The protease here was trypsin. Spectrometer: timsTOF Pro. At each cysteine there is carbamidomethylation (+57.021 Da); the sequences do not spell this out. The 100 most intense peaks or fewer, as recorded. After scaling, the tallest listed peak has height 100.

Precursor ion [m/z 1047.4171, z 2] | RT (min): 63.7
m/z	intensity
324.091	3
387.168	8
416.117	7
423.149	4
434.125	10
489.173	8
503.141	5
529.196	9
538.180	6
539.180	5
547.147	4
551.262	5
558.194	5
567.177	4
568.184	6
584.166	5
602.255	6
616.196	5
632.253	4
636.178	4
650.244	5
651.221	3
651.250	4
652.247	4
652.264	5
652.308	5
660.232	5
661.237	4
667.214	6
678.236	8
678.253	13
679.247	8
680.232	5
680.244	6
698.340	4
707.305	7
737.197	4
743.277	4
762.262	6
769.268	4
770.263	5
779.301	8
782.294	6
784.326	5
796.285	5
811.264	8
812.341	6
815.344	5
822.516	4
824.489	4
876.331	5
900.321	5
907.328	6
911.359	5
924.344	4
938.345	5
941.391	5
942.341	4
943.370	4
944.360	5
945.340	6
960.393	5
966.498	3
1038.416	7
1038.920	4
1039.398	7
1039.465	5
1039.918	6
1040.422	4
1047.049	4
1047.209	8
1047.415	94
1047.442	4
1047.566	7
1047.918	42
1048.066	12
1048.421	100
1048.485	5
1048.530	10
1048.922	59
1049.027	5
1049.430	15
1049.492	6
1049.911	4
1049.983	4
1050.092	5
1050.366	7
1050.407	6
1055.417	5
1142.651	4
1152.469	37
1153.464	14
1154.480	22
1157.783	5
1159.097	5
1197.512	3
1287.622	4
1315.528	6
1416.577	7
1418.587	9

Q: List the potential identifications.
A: CGTDMITYPNECTLCMK
How sure: 0.99

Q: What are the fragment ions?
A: 416.117 b4-H2O, 434.125 b4, 551.262 y4, 652.308 y5, 660.232 b6-H2O, 661.237 b6-H2O 13C, 678.253 b6, 779.301 b7, 812.341 y6, 924.344 b8-H2O, 941.391 y7, 1038.416 precursor-H2O^2, 1038.920 precursor-H2O^2 13C, 1039.398 b9, 1047.415 precursor^2, 1047.918 precursor^2 13C, 1048.421 precursor^2 13C2, 1048.922 precursor^2 13C3, 1055.417 y8, 1152.469 y9, 1153.464 y9 13C, 1315.528 y10, 1416.577 y11

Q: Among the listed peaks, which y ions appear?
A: y4, y5, y6, y7, y8, y9, y10 and y11.

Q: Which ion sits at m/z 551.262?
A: For m/z 551.262, the assignment is y4: the last 4 residues (LCMK), charge 1+.

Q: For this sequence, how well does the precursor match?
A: The error is -9.5 ppm relative to the theoretical m/z of 1047.4271.